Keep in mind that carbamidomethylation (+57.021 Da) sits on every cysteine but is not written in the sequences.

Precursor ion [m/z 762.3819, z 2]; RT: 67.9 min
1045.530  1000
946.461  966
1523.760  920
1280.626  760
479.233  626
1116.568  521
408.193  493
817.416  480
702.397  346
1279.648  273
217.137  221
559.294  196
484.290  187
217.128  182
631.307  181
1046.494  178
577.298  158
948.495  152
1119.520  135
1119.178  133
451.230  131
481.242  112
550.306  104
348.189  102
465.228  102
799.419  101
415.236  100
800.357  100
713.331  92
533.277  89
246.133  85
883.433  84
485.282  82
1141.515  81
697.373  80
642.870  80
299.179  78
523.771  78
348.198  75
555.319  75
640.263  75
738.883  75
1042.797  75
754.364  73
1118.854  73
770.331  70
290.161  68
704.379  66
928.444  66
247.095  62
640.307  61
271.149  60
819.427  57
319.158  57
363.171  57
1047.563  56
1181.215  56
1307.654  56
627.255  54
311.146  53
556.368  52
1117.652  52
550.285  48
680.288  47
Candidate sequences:
1. MLYAVEDFAHLSK (prob. 99%)
Modifications: none; Molecular formula: C70H106N16O20S; Calculated monoisotopic mass: 1522.7490 Da; Precursor error: +0.2 ppm; Backbone bonds with an ion: 8 of 12; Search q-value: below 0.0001; Protein match: DNA-directed RNA polymerase subunit beta (rpoB, A5FIJ3); Location: 969-981; Observed mass: 1522.749 Da; Order not fixed by the main ion series: M1-L2, H10-K13
Explained peaks:
- 484.29: y4
- 555.32: y5
- 702.40: y6
- 817.42: y7
- 946.46: y8
- 1045.53: y9
- 1116.57: y10
- 1279.65: y11
- 640.31: y11(2+)
- 408.19: b3
- 479.23: b4
- 799.42: y7-H2O
- 928.44: y8-H2O
- 465.23: y8-NH3(2+)
- 550.29: y10-NH3(2+)
- 631.31: y11-H2O(2+)
- 217.14: a2
- 1523.76: precursor
- 348.19: internal-LYA

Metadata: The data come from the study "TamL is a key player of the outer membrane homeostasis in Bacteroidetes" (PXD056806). Organism of origin: Flavobacterium johnsoniae. The sample: medium: CYE medium. Digest: trypsin. These spectra were measured on timsTOF Pro.